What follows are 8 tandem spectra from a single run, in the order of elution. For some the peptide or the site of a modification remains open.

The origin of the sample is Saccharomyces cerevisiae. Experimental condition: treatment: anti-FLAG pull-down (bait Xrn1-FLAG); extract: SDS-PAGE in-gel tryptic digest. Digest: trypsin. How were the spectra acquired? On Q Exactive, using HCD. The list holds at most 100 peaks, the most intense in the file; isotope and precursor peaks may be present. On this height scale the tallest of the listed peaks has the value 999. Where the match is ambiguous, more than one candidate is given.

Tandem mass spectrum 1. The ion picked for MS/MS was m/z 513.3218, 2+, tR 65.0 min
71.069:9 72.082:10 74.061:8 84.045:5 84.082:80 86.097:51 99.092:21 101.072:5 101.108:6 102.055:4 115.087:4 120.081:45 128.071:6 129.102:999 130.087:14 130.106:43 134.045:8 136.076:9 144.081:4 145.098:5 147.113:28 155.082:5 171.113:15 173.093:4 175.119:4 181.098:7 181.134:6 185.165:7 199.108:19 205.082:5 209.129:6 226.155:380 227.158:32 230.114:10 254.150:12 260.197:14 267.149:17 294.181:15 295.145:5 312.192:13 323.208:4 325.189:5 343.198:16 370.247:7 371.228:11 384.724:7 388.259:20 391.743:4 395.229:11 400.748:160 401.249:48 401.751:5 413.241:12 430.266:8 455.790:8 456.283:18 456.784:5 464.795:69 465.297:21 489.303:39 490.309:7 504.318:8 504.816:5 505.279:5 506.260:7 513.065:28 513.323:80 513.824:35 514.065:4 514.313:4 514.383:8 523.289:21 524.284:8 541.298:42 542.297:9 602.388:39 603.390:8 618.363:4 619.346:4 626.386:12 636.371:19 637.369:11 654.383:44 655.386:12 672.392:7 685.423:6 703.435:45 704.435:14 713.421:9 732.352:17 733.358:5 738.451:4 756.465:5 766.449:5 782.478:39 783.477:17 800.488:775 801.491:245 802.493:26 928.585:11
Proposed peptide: PKPTLTQLK
Conf.: confident, 99%
Modified residues: none
Precursor error: +0.9 ppm
Precursor neutral mass: 1024.629 Da
Stretches of unproven order: none
Assigned peaks: [(147.113, "y(1) +K"), (260.197, "y(2) +L"), (388.259, "y(3) +Q"), (489.303, "y(4) +T"), (602.388, "y(5) +L"), (703.435, "y(6) +T"), (800.488, "y(7) +P"), (400.748, "y(7)^2"), (928.585, "y(8) +K"), (464.795, "y(8)^2"), (226.155, "b(2) +PK"), (323.208, "b(3) +P"), (766.449, "b(7)"), (129.102, "y(1)-18"), (130.087, "y(1)-17"), (370.247, "y(3)-18"), (371.228, "y(3)-17"), (685.423, "y(6)-18"), (782.478, "y(7)-18"), (391.743, "y(7)-18^2"), (455.790, "y(8)-18^2"), (456.283, "y(8)-17^2"), (209.129, "b(2)-17"), (738.451, "a(7)"), (504.318, "parent-18^2"), (513.323, "parent^2"), (171.113, "int PT-28"), (181.098, "int PT-18"), (199.108, "int PT"), (230.114, "int TQ"), (294.181, "int PTL-18"), (312.192, "int PTL"), (325.189, "int LTQ-18"), (343.198, "int LTQ"), (413.241, "int PTLT"), (541.298, "int PTLTQ"), (654.383, "int PTLTQL"), (74.061, "imm. T"), (84.045, "imm. Q-17"), (84.082, "imm. K-17"), (86.097, "imm. L/I"), (101.072, "imm. Q"), (101.108, "imm. K"), (130.106, "y(1)-18+i"), (227.158, "b(2)+i"), (401.249, "y(7)^2+i"), (401.751, "y(7)^2+2i"), (456.784, "y(8)-17^2+i"), (465.297, "y(8)^2+i"), (490.309, "y(4)+i"), (504.816, "parent-18^2+i"), (513.824, "parent^2+i"), (542.297, "int PTLTQ+i"), (603.390, "y(5)+i"), (655.386, "int PTLTQL+i"), (704.435, "y(6)+i"), (783.477, "y(7)-18+i"), (801.491, "y(7)+i"), (802.493, "y(7)+2i")]

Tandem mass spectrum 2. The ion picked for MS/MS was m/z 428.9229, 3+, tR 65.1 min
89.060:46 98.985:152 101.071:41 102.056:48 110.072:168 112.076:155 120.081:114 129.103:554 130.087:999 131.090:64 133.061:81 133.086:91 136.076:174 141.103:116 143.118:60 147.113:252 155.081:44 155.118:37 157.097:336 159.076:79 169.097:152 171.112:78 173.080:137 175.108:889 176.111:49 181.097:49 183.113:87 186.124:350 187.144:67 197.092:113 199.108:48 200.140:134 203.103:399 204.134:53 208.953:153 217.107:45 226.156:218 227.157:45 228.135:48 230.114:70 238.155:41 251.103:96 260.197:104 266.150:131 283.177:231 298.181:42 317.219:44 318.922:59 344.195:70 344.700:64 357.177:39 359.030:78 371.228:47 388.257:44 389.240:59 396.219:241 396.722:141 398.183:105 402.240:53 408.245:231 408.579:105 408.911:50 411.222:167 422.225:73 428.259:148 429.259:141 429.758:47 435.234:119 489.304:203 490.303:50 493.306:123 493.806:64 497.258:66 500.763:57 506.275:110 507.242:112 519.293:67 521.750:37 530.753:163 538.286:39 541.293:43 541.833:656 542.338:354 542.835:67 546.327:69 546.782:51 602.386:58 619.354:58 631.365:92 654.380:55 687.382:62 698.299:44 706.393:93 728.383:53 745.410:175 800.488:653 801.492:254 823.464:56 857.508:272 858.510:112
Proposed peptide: TTPK[Carbamidomethyl]PTLTQLK
Conf.: likely, 75%
Precursor neutral mass: 1283.747 Da
Assigned peaks: [(147.113, "y(1) +K"), (260.197, "y(2) +L"), (388.257, "y(3) +Q"), (489.304, "y(4) +T"), (602.386, "y(5) +L"), (800.488, "y(7) +PT"), (493.306, "y(8)^2 +K[Carbamidomethyl]"), (541.833, "y(9)^2 +P"), (203.103, "b(2) +TT"), (129.103, "y(1)-18"), (130.087, "y(1)-17"), (371.228, "y(3)-17"), (175.108, "a(2)"), (654.380, "int PTLTQL"), (101.071, "imm. Q"), (131.090, "y(1)-17+i"), (176.111, "a(2)+i"), (490.303, "y(4)+i"), (493.806, "y(8)^2+i"), (542.338, "y(9)^2+i"), (542.835, "y(9)^2+2i"), (801.492, "y(7)+i")]

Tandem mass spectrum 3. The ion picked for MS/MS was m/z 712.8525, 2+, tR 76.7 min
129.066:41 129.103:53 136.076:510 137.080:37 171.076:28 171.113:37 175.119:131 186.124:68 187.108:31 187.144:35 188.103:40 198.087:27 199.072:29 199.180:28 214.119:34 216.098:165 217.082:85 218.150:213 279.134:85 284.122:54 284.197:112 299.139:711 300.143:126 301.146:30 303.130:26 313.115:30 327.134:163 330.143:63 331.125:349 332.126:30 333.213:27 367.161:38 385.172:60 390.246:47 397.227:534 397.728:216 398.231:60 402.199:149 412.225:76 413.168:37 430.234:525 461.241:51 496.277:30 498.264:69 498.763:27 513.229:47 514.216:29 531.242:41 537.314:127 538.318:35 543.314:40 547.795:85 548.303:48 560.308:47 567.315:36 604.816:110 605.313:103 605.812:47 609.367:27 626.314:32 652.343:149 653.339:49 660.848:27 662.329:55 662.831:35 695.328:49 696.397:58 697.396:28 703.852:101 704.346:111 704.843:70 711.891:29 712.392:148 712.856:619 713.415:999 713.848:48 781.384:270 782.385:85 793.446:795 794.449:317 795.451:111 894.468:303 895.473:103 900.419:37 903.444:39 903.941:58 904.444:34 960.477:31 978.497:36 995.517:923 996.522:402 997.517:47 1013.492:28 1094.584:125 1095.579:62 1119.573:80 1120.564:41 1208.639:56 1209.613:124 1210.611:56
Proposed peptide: TNN[Deamidated]VTLEDFSKR
Conf.: likely, 70%
Other possibilities: TN[Deamidated]NVTLEDFSKR [unlikely, 25%]
Precursor neutral mass: 1423.690 Da
Assigned peaks (top candidate): [(175.119, "y(1) +R"), (390.246, "y(3) +SK"), (537.314, "y(4) +F"), (652.343, "y(5) +D"), (781.384, "y(6) +E"), (894.468, "y(7) +L"), (995.517, "y(8) +T"), (498.264, "y(8)^2"), (1094.584, "y(9) +V"), (547.795, "y(9)^2"), (1209.613, "y(10) +N[Deamidated]"), (662.329, "y(11)^2 +N"), (216.098, "b(2) +TN"), (331.125, "b(3) +N[Deamidated]"), (531.242, "b(5) +VT"), (978.497, "y(8)-17"), (198.087, "b(2)-18"), (199.072, "b(2)-17"), (313.115, "b(3)-18"), (413.168, "b(4)-17"), (513.229, "b(5)-18"), (514.216, "b(5)-17"), (626.314, "b(6)-18"), (188.103, "a(2)"), (303.130, "a(3)"), (703.852, "parent-18^2"), (704.346, "parent-17^2"), (712.856, "parent^2"), (332.126, "b(3)+i"), (498.763, "y(8)^2+i"), (538.318, "y(4)+i"), (662.831, "y(11)^2+i"), (704.843, "parent-17^2+i"), (782.385, "y(6)+i"), (895.473, "y(7)+i"), (996.522, "y(8)+i"), (997.517, "y(8)+2i"), (1095.579, "y(9)+i"), (1210.611, "y(10)+i")]

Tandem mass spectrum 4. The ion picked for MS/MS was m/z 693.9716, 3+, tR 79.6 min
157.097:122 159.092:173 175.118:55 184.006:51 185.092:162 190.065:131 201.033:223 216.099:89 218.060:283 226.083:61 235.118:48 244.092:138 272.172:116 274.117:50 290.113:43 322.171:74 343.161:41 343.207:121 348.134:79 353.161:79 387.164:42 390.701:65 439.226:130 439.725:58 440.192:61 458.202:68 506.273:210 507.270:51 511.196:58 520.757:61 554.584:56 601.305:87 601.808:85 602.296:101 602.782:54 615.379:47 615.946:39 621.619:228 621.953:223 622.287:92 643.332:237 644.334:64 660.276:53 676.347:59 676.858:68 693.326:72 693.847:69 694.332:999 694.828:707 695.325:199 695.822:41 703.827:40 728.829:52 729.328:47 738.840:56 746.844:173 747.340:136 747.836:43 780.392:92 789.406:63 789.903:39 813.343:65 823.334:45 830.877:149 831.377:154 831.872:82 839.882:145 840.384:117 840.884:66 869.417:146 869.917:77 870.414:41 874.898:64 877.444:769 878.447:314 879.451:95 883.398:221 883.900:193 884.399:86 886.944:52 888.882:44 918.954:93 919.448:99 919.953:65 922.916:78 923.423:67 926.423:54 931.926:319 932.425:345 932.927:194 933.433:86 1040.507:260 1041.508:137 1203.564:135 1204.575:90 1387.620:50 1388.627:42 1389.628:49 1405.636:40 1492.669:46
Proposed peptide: GC[Carbamidomethyl]PSWSW[Oxidation]YYPHHYAPR
Conf.: probable, 90%
Modified residues: carbamidomethylation on C2 and oxidation on W7
Precursor error: +4.0 ppm
Precursor neutral mass: 2078.893 Da
Stretches of unproven order: G1-C2
Assigned peaks: [(175.118, "y(1) +R"), (272.172, "y(2) +P"), (343.207, "y(3) +A"), (506.273, "y(4) +Y"), (643.332, "y(5) +H"), (322.171, "y(5)^2"), (780.392, "y(6) +H"), (390.701, "y(6)^2"), (877.444, "y(7) +P"), (439.226, "y(7)^2"), (1040.507, "y(8) +Y"), (520.757, "y(8)^2"), (1203.564, "y(9) +Y"), (1405.636, "y(10) +W[Oxidation]"), (1492.669, "y(11) +S"), (746.844, "y(11)^2"), (839.882, "y(12)^2 +W"), (883.398, "y(13)^2 +S"), (931.926, "y(14)^2 +P"), (621.619, "y(14)^3"), (218.060, "b(2) +GC[Carbamidomethyl]"), (830.877, "y(12)-18^2"), (922.916, "y(14)-18^2"), (190.065, "a(2)"), (157.097, "int PS-28"), (185.092, "int PS"), (235.118, "int PH"), (274.117, "int SW"), (290.113, "int SW[Oxidation]"), (458.202, "int PSWS"), (660.276, "int PSWSW[Oxidation]"), (159.092, "imm. W"), (439.725, "y(7)^2+i"), (621.953, "y(14)^3+i"), (622.287, "y(14)^3+2i"), (644.334, "y(5)+i"), (747.340, "y(11)^2+i"), (747.836, "y(11)^2+2i"), (831.377, "y(12)-18^2+i"), (831.872, "y(12)-18^2+2i"), (840.384, "y(12)^2+i"), (840.884, "y(12)^2+2i"), (878.447, "y(7)+i"), (879.451, "y(7)+2i"), (883.900, "y(13)^2+i"), (884.399, "y(13)^2+2i"), (923.423, "y(14)-18^2+i"), (932.425, "y(14)^2+i"), (932.927, "y(14)^2+2i"), (933.433, "y(14)^2+3i"), (1041.508, "y(8)+i"), (1204.575, "y(9)+i")]

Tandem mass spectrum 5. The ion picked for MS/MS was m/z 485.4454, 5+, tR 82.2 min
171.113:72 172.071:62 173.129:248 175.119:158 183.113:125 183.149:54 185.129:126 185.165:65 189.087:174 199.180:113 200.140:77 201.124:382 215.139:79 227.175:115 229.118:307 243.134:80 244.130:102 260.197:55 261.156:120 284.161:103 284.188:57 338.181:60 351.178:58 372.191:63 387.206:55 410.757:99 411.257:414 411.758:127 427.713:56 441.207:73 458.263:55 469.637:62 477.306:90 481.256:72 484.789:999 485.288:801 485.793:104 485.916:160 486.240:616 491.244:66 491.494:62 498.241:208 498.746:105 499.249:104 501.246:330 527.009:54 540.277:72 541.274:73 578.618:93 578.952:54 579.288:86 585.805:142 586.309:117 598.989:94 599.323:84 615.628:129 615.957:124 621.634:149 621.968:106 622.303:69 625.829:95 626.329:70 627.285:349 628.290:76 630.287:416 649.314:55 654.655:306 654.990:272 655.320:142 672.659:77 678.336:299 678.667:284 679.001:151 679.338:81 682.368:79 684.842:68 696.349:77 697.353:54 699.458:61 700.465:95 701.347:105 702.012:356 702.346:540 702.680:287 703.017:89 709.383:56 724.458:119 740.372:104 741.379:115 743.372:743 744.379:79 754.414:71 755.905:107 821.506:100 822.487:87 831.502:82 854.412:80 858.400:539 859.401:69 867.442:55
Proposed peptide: no confident match
Precursor neutral mass: 2422.191 Da

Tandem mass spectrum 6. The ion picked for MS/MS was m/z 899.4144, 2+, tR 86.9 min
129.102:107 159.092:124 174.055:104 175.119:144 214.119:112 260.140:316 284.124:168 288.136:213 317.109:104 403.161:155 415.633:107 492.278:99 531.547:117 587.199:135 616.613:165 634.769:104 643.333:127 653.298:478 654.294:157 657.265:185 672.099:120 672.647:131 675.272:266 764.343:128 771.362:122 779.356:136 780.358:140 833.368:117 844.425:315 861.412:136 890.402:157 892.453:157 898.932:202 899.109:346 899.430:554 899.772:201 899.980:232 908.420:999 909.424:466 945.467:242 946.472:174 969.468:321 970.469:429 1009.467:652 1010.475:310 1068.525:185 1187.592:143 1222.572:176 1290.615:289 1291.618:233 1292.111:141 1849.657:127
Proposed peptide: TWDSNAITPGTPFM[Oxidation]DK selected as M+1
Conf.: probable, 90%
Modified residues: oxidation on M14
Precursor neutral mass: 1796.814 Da (M+1 peak)
Stretches of unproven order: T1-W2, S4-A6, P9-T11, P12-K16
Assigned peaks: [(653.298, "y(5)"), (908.420, "y(8) +PGT"), (1009.467, "y(9) +T"), (288.136, "b(2) +TW"), (403.161, "b(3) +D"), (675.272, "b(6) +SNA"), (129.102, "y(1)-18"), (844.425, "y(8)-64"), (945.467, "y(9)-64"), (1290.615, "y(12)-17"), (657.265, "b(6)-18"), (260.140, "a(2)"), (890.402, "parent-17^2"), (317.109, "int DSN"), (159.092, "imm. W"), (909.424, "y(8)+i"), (946.472, "y(9)-64+i"), (1010.475, "y(9)+i"), (1291.618, "y(12)-17+i")]

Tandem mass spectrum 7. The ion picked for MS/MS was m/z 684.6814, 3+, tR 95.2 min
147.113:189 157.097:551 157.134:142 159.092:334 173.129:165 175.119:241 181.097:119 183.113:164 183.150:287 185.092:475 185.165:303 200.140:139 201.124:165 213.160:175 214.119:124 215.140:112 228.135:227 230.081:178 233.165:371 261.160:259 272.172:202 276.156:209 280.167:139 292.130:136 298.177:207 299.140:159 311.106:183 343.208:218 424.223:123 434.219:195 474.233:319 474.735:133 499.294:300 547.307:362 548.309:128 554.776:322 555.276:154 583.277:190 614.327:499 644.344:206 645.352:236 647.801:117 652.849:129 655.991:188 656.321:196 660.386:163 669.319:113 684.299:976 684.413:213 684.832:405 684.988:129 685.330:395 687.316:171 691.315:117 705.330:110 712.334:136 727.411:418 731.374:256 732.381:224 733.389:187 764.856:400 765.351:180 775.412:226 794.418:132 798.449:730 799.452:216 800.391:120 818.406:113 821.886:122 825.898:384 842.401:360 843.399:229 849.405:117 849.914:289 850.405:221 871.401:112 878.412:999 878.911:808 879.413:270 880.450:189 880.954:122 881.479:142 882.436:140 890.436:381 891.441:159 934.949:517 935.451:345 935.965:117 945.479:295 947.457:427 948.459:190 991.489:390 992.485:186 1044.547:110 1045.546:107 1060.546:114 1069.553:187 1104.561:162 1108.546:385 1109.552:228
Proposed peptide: LHHDTTLELTDDILC[Carbamidomethyl]VR selected as M+1
Conf.: confident, 99%
Modified residues: carbamidomethylation on C15
Precursor neutral mass: 2051.022 Da (M+1 peak)
Stretches of unproven order: L1-H3, D4-T6, C15-V16
Assigned peaks: [(175.119, "y(1) +R"), (434.219, "y(3) +C[Carbamidomethyl]V"), (547.307, "y(4) +L"), (660.386, "y(5) +I"), (775.412, "y(6) +D"), (890.436, "y(7) +D"), (991.489, "y(8) +T"), (1104.561, "y(9) +L"), (555.276, "y(14)^3"), (705.330, "b(6)"), (818.406, "b(7) +L"), (947.457, "b(8) +E"), (474.233, "b(8)^2"), (1060.546, "b(9) +L"), (687.316, "b(6)-18"), (474.735, "b(8)^2+i"), (548.309, "y(4)+i"), (891.441, "y(7)+i"), (948.459, "b(8)+i"), (992.485, "y(8)+i")]

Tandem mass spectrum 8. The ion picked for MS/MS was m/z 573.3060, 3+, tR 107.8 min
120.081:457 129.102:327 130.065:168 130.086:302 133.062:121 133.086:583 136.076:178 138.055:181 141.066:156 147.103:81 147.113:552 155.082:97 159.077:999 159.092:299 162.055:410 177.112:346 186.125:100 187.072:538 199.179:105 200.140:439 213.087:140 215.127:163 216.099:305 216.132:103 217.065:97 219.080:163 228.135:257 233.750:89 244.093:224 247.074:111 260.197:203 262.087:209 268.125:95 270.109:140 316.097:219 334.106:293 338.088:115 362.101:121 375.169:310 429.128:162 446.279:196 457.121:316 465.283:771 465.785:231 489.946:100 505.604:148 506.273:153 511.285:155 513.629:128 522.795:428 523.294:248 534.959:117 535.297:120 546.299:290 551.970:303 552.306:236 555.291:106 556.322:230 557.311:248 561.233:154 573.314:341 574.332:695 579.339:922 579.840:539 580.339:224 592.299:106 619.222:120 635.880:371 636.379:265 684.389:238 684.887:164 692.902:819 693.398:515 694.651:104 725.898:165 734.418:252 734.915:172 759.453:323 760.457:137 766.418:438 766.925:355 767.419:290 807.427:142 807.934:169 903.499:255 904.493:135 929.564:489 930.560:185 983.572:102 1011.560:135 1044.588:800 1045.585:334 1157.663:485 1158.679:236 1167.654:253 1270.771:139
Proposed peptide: DAM[Oxidation]NLLDGIK[Carbamidomethyl]QWLK
Conf.: likely, 75%
Precursor neutral mass: 1716.896 Da
Assigned peaks: [(147.113, "y(1) +K"), (260.197, "y(2) +L"), (446.279, "y(3) +W"), (759.453, "y(5) +K[Carbamidomethyl]Q"), (929.564, "y(7) +GI"), (465.283, "y(7)^2"), (1044.588, "y(8) +D"), (522.795, "y(8)^2"), (1157.663, "y(9) +L"), (579.339, "y(9)^2"), (1270.771, "y(10) +L"), (635.880, "y(10)^2"), (692.902, "y(11)^2 +N"), (766.418, "y(12)^2 +M[Oxidation]"), (511.285, "y(12)^3"), (534.959, "y(13)^3 +A"), (187.072, "b(2) +DA"), (334.106, "b(3) +M[Oxidation]"), (561.233, "b(5) +NL"), (129.102, "y(1)-18"), (130.086, "y(1)-17"), (215.127, "y(3)-17^2"), (556.322, "y(4)-18"), (557.311, "y(4)-17"), (684.389, "y(11)-17^2"), (734.418, "y(12)-64^2"), (270.109, "b(3)-64"), (316.097, "b(3)-18"), (159.077, "a(2)"), (551.970, "parent-64^3"), (200.140, "int NL-28"), (219.080, "int AM[Oxidation]"), (228.135, "int NL"), (262.087, "int M[Oxidation]N"), (375.169, "int M[Oxidation]NL"), (159.092, "imm. W"), (465.785, "y(7)^2+i"), (523.294, "y(8)^2+i"), (535.297, "y(13)^3+i"), (552.306, "parent-64^3+i"), (579.840, "y(9)^2+i"), (580.339, "y(9)^2+2i"), (636.379, "y(10)^2+i"), (684.887, "y(11)-17^2+i"), (693.398, "y(11)^2+i"), (734.915, "y(12)-64^2+i"), (760.457, "y(5)+i"), (766.925, "y(12)^2+i"), (767.419, "y(12)^2+2i"), (930.560, "y(7)+i"), (1045.585, "y(8)+i")]